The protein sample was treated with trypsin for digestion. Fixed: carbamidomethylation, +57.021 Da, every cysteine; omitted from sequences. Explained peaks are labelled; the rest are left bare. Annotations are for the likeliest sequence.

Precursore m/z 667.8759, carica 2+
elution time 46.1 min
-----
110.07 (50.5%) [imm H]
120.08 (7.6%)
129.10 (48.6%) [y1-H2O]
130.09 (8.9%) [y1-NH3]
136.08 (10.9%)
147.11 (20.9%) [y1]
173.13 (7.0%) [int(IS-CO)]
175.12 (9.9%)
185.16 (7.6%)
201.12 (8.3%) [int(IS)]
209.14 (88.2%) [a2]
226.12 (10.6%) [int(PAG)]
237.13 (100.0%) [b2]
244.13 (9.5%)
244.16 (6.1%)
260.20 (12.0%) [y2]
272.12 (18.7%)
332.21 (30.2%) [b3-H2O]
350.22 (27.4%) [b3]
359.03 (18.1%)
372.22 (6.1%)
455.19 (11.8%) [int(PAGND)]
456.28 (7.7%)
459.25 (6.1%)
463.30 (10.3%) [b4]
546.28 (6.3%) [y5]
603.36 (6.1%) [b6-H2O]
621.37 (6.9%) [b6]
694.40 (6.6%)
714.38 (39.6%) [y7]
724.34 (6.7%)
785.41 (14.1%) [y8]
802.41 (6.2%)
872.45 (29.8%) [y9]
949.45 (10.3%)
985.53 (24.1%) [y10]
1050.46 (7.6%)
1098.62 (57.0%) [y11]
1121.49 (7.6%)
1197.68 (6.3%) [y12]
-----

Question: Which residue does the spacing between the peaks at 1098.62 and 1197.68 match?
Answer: The step is 99.06; valine (V) has residue mass 99.07 and matches it.

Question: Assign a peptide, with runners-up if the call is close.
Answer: HVIISAPAGNDLK, probability 0.99

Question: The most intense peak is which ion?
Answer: Identity of m/z 237.13: b2 - the first 2 residues (HV), charge 1+.

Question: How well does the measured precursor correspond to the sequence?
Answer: Error +1.4 ppm vs. calculated m/z 667.8750.

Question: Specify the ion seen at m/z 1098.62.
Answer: The signal at m/z 1098.62 corresponds to y11, namely the last 11 residues (IISAPAGNDLK), charge 1+.

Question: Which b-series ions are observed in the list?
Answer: b2, b3, b4 and b6.